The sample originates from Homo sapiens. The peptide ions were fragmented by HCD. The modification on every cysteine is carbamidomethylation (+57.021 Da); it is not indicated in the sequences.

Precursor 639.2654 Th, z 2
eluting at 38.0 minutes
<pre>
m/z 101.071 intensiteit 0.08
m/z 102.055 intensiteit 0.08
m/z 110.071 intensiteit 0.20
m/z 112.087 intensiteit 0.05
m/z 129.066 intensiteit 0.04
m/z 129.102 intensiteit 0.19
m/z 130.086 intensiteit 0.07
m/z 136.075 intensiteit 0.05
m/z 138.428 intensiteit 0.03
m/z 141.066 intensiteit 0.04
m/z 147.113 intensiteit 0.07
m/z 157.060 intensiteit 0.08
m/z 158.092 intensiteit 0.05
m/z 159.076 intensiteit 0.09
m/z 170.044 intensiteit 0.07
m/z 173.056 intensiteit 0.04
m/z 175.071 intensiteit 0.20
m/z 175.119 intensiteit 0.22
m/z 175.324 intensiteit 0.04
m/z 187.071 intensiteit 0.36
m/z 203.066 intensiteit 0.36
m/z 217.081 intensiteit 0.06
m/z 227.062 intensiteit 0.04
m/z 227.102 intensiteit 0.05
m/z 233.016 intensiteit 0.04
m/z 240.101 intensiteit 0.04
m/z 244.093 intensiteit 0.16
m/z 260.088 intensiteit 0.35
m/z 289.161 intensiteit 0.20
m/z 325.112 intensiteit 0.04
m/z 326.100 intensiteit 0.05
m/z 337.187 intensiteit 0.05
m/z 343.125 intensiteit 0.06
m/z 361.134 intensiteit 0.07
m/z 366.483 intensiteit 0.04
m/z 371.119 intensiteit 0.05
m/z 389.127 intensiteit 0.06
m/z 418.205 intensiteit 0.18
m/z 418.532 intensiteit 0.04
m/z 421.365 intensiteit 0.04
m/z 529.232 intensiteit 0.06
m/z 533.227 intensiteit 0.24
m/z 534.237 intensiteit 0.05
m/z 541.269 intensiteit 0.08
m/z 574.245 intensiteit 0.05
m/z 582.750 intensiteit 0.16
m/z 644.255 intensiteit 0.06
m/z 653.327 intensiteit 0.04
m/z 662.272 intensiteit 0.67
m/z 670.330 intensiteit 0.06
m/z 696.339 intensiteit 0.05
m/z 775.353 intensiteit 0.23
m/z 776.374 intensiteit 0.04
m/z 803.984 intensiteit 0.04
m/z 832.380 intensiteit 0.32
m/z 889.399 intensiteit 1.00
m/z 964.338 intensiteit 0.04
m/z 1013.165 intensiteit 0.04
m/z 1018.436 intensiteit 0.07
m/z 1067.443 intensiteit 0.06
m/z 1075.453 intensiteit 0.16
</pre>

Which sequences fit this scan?
SDGEGGIEDENR
Confidence: 0.99

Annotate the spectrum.
102.055: immonium E
112.087: immonium R-17
158.092: y1-17
159.076: int(GE-28)
173.056: int(DG)
175.071: a2
175.119: y1
187.071: int(GE)
203.066: b2
244.093: int(EN)
260.088: b3
289.161: y2
361.134: a4
371.119: b4-18
389.127: b4
418.205: y3
529.232: y10-18^2
533.227: y4
644.255: y5-18
662.272: y5
775.353: y6
832.380: y7
889.399: y8
1018.436: y9
1075.453: y10

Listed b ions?
b2, b3 and b4.

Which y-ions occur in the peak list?
y1, y2, y3, y4, y5, y6, y7, y8, y9 and y10.

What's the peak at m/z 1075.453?
At m/z 1075.453: y10, corresponding to the last 10 residues (GEGGIEDENR), charge 1+.

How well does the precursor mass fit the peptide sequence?
Computed m/z 639.2657, giving -0.4 ppm error.